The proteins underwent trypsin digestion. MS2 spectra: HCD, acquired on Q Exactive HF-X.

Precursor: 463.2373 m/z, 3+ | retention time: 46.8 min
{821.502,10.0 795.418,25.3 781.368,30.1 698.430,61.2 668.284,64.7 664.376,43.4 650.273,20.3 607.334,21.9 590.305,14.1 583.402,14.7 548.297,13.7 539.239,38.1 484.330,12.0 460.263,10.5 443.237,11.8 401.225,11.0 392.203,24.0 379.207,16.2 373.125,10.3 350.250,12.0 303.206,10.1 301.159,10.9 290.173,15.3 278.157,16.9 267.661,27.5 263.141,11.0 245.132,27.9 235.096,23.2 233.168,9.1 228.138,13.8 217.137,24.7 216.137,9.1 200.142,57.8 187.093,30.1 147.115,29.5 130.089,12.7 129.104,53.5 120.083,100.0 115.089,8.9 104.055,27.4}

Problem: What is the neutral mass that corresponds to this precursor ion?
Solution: It comes to 1386.690 Da, via (m/z − 1.00728) × 3.

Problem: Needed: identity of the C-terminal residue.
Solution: Lysine (K).

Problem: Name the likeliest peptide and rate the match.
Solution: SKPFFLEC[Carbamidomethyl]TMK
Confidence in the match: 99%

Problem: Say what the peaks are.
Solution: 104.055 -> Imm-M, 120.083 -> Imm-F, 129.104 -> y1-H2O, 130.089 -> y1-NH3, 147.115 -> y1, 216.137 -> b2, 217.137 -> int. PF-CO, 245.132 -> int. PF, 278.157 -> y2, 379.207 -> y3, 392.203 -> int. PFF, 443.237 -> b4-NH3, 460.263 -> b4, 539.239 -> y4, 590.305 -> b5-NH3, 607.334 -> b5, 650.273 -> y5-H2O, 668.284 -> y5, 781.368 -> y6